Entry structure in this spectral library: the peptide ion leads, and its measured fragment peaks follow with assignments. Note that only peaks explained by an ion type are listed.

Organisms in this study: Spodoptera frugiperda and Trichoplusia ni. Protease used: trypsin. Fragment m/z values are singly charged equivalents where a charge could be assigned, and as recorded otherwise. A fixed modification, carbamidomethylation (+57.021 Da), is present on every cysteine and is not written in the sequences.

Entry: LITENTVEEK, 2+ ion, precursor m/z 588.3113
129.102, 220 = y1-H2O
130.086, 101 = y1-NH3
147.113, 207 = y1
199.180, 999 = a2
201.123, 56 = int. TV
203.102, 104 = int. TE-CO
216.098, 69 = int. NT
227.175, 221 = b2
231.097, 106 = int. TE
258.145, 99 = y2-H2O
276.156, 106 = y2
345.140, 59 = int. TEN
387.187, 188 = y3-H2O
405.198, 133 = y3
446.188, 94 = int. TENT
504.268, 106 = y4
605.314, 77 = y5
719.356, 164 = y6
848.397, 90 = y7
949.446, 448 = y8
Confidence: confident

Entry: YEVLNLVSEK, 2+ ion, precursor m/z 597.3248
129.103, 159 = y1-H2O
130.087, 89 = y1-NH3
136.076, 999 = immonium Y
147.113, 157 = y1
185.165, 75 = int. VL-CO
200.139, 50 = int. LN-CO
213.160, 51 = int. VL
217.082, 75 = int. SE
228.134, 146 = int. LN
258.145, 38 = y2-H2O
265.119, 588 = a2
276.152, 42 = y2
293.113, 467 = b2
327.203, 171 = int. VLN
341.218, 82 = int. LNL
363.188, 241 = y3
392.182, 49 = b3
440.289, 69 = int. VLNL
462.257, 101 = y4
575.342, 59 = y5
689.383, 123 = y6
802.469, 142 = y7
901.535, 157 = y8
Confidence: confident

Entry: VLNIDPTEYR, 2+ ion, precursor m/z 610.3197
136.076, 42 = immonium Y
175.119, 129 = y1
185.165, 399 = a2
200.139, 156 = int. LN-CO
201.124, 65 = int. ID-CO
213.160, 205 = b2
228.134, 141 = int. LN
229.119, 42 = int. ID
327.203, 152 = b3
338.182, 158 = y2
648.302, 48 = y5-NH3
665.326, 999 = y5
780.348, 155 = y6
893.437, 46 = y7
990.451, 37 = y8-NH3
1007.479, 208 = y8
Confidence: confident